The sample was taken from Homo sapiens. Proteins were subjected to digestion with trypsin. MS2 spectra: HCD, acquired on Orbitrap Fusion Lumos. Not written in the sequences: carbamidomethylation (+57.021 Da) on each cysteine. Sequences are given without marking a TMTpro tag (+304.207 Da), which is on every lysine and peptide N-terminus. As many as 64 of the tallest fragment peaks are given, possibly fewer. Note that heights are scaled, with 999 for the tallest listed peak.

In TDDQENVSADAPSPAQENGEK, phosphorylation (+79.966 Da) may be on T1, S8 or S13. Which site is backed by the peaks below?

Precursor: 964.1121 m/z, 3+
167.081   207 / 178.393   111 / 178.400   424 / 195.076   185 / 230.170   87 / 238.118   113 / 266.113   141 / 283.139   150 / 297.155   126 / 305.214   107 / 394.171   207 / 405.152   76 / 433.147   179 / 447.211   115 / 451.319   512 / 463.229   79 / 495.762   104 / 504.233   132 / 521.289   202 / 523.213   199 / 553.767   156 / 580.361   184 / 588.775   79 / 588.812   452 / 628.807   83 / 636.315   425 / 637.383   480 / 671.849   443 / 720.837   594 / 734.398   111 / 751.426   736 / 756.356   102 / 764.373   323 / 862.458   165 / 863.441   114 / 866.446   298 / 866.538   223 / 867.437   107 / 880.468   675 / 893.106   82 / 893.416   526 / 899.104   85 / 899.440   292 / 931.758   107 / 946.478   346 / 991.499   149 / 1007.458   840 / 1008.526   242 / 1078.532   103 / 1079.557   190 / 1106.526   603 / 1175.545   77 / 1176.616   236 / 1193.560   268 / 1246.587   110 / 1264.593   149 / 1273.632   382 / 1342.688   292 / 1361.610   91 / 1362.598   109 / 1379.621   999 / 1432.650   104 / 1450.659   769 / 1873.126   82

For y10++ at 720.837, b10 at 1379.621 and b11 at 1450.659, S13 gives a match and placement on S8 gives none. A modification at S13 accounts for b6 at 1007.458, b10 at 1379.621 and b11 at 1450.659, whereas one at T1 does not. It is on S13, making the peptide TDDQENVSADAPS[+79.9663]PAQENGEK.

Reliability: high, 99%
Interpreted peaks: 297.155 = internal PAQ, 305.214 = cleaved tag, 433.147 = internal APS[+79.9663]P, 451.319 = y1, 495.762 = y6-H2O++, 521.289 = b2, 580.361 = y2, 588.812 = y8++, 636.315 = b3, 637.383 = y3, 671.849 = y10-H3PO4++, 720.837 = y10++, 734.398 = y4-NH3, 751.426 = y4, 756.356 = y11++, 764.373 = b4, 862.458 = y5-H2O, 863.441 = y5-NH3, 880.468 = y5, 893.416 = b5, 991.499 = y6-NH3, 1007.458 = b6, 1008.526 = y6, 1078.532 = a7, 1079.557 = y7, 1106.526 = b7, 1175.545 = b8-H2O, 1176.616 = y8, 1193.560 = b8, 1246.587 = b9-H2O, 1264.593 = b9, 1342.688 = y10-H3PO4, 1361.610 = b10-H2O, 1362.598 = b10-NH3, 1379.621 = b10, 1432.650 = b11-H2O, 1450.659 = b11